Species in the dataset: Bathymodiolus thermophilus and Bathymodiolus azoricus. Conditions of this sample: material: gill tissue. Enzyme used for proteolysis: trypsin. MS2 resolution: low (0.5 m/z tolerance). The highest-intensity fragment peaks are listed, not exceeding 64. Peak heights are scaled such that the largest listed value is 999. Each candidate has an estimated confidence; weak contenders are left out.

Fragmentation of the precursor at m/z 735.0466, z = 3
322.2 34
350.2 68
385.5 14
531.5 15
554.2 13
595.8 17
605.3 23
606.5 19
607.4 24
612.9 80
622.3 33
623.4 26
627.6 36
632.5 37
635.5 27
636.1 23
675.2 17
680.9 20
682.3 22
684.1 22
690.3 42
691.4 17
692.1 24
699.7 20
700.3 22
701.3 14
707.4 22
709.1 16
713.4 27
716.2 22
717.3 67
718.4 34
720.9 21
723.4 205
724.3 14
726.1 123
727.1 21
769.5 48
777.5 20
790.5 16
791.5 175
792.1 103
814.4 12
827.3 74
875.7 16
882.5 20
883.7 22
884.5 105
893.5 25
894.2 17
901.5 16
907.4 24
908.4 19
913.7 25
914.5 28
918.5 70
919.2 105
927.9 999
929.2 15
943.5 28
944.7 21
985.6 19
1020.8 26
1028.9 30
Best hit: YWSNAISQEELLHTAATLR, 0.99
Mods: none | Chemical formula: C98H151N27O31 | Theoretical neutral mass: 2202.1069 Da | Error: +5.0 ppm | Explained intensity: 51% | Bond coverage: 8 of 18 | Neutral mass: 2202.118 Da | Order taken from the database: N4-A5, I6-Q8, E9-L11, T14-R19
Peak labels:
322.2 34 a2
350.2 68 b2
385.5 14 ?
531.5 15 ?
554.2 13 ?
595.8 17 ?
605.3 23 ?
606.5 19 ?
607.4 24 ?
612.9 80 ?
622.3 33 b5
623.4 26 ?
627.6 36 y11^2+
632.5 37 y6
635.5 27 ?
636.1 23 ?
675.2 17 ?
680.9 20 ?
682.3 22 ?
684.1 22 ?
690.3 42 ?
691.4 17 ?
692.1 24 ?
699.7 20 ?
700.3 22 ?
701.3 14 ?
707.4 22 ?
709.1 16 ?
713.4 27 ?
716.2 22 ?
717.3 67 ?
718.4 34 ?
720.9 21 ?
723.4 205 ?
724.3 14 ?
726.1 123 y13-H2O^2+
727.1 21 ?
769.5 48 y7
777.5 20 ?
790.5 16 ?
791.5 175 y14^2+
792.1 103 ?
814.4 12 ?
827.3 74 ?
875.7 16 ?
882.5 20 y8
883.7 22 ?
884.5 105 y16^2+
893.5 25 ?
894.2 17 ?
901.5 16 ?
907.4 24 ?
908.4 19 ?
913.7 25 ?
914.5 28 ?
918.5 70 ?
919.2 105 ?
927.9 999 y17^2+
929.2 15 ?
943.5 28 ?
944.7 21 ?
985.6 19 ?
1020.8 26 y18^2+
1028.9 30 ?